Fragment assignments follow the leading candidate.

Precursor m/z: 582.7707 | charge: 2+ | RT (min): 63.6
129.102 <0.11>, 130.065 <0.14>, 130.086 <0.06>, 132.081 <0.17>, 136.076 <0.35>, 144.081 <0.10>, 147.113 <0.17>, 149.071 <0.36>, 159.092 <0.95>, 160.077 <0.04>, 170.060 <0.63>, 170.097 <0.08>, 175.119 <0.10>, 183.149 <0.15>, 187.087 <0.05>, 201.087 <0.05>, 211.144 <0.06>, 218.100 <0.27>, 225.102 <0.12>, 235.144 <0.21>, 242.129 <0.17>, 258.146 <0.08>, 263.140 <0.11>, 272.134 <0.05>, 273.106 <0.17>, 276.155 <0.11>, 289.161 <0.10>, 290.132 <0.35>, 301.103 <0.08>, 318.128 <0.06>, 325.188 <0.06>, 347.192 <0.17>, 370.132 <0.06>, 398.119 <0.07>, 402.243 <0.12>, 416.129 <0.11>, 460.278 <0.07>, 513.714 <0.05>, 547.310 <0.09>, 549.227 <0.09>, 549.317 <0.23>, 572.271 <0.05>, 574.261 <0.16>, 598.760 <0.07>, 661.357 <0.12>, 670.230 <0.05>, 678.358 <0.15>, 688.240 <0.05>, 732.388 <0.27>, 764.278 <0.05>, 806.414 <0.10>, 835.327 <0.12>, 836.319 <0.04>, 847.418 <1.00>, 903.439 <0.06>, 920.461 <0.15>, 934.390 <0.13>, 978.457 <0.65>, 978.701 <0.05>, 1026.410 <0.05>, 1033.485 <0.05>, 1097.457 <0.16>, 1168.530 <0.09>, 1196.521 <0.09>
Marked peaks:
147.113  y1 +K
276.155  y2 +E
347.192  y3 +A
460.278  y4 +L
547.310  y5 +S
661.357  y6 +N
732.388  y7 +A
847.418  y8 +D
978.457  y9 +M
318.128  b2 +WM
129.102  y1-18
130.086  y1-17
258.146  y2-18
688.240  b6-17
290.132  a2
574.261  parent-17^2
201.087  AE internal
159.092  Imm-W
Plausible peptides:
1) WMDANSLAEK | 0.99
Modifications: none
Chemical formula: C50H77N13O17S
Mass error: -1.1 ppm
From protein: HSP70-12 (RvY_12994-1, A0A1D1VNM2)
Position in protein: 580-589
Organism: Ramazzottius varieornatus

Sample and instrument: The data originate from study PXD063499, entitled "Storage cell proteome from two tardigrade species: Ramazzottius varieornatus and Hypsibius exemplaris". Species listed for the study: Ramazzottius varieornatus and Hypsibius exemplaris. Conditions of this sample: material: storage cells; treatment: starved 48 h. Digestion enzyme: trypsin. The instrument in this experiment was Orbitrap Exploris 480; ions were fragmented by HCD.